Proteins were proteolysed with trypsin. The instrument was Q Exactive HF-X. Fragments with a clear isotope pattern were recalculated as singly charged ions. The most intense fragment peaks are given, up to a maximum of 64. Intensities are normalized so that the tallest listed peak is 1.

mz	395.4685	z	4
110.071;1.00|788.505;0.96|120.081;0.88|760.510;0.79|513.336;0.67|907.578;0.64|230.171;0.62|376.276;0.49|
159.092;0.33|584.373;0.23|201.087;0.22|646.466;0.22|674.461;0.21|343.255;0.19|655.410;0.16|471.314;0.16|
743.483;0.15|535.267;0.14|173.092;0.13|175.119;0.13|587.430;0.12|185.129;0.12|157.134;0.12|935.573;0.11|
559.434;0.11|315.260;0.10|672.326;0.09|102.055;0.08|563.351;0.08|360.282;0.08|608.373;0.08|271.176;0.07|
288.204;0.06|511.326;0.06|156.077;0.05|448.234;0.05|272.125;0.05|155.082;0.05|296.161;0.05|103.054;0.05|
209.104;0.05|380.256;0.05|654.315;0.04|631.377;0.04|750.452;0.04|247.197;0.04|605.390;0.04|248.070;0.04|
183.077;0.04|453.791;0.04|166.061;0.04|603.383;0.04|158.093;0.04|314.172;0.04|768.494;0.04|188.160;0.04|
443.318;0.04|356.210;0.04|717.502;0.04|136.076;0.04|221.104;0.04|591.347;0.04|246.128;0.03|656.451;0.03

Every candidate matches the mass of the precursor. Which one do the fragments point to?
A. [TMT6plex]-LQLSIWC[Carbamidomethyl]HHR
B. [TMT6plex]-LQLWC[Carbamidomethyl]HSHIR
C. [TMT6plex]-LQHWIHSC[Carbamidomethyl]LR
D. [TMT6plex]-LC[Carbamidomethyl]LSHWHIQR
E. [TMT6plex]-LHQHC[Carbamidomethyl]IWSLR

The peptide is [TMT6plex]-LQHWIHSC[Carbamidomethyl]LR (C). Matches among the b and y ions: 3 for A, 4 for B, 8 for C, 2 for D and 4 for E.

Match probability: 0.99
Matched peaks:
175.119 y(1)
288.204 y(2)
448.234 y(3)
535.267 y(4)
672.326 y(5)
343.255 b(1)
471.314 b(2)
608.373 b(3)
158.093 y(1)-NH3
271.176 y(2)-NH3
654.315 y(5)-H2O
591.347 b(3)-NH3
315.260 a(1)
443.318 a(2)
110.071 H immonium
159.092 W immonium
230.171 cleaved tag